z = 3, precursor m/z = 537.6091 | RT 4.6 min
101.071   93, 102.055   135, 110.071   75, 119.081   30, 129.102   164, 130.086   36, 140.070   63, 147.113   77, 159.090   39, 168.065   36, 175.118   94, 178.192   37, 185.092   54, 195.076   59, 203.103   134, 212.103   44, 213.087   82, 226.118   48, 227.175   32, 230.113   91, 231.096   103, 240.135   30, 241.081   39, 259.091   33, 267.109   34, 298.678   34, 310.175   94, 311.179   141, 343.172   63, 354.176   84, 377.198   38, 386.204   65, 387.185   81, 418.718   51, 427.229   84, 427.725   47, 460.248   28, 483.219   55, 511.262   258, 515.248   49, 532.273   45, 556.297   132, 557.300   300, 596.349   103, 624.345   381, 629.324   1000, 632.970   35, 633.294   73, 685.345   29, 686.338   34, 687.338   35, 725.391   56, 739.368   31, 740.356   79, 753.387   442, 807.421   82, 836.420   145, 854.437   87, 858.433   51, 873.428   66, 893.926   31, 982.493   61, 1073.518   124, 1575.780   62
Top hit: DARPALETQPQQEK
Chance of being right: 99%
Modified residues: none
Monoisotopic mass: 1609.8060 Da
Precursor mass error: -0.3 ppm
Explained intensity: 68%
Backbone bonds with an ion: 8 of 13
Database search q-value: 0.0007
Observed mass: 1609.805 Da
Residues the ladder does not order: D1-R3, P4-A5, Q11-E13
Assignments: 101.071 immonium Q; 102.055 immonium E; 129.102 y1-H2O; 130.086 y1-NH3; 147.113 y1; 203.103 internal ET-CO; 212.103 b4-NH3++; 213.087 internal ET-H2O; 226.118 internal QP; 230.113 internal TQ; 231.096 internal ET; 343.172 b3; 354.176 internal QPQ; 377.198 b7++; 386.204 y3-H2O; 387.185 y3-NH3; 418.718 b8-H2O++; 427.725 b8++; 483.219 internal PQQE; 511.262 b5; 515.248 y4-NH3; 532.273 y4; 596.349 a6; 624.345 b6; 629.324 y5; 725.391 a7; 739.368 y6-H2O; 740.356 y6-NH3; 753.387 b7; 836.420 b8-H2O; 854.437 b8; 858.433 y7; 982.493 b9

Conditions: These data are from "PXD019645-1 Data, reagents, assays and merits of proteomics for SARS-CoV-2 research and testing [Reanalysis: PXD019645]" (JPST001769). The proteins were cleaved with trypsin. Instrument for these spectra: Orbitrap Fusion Lumos.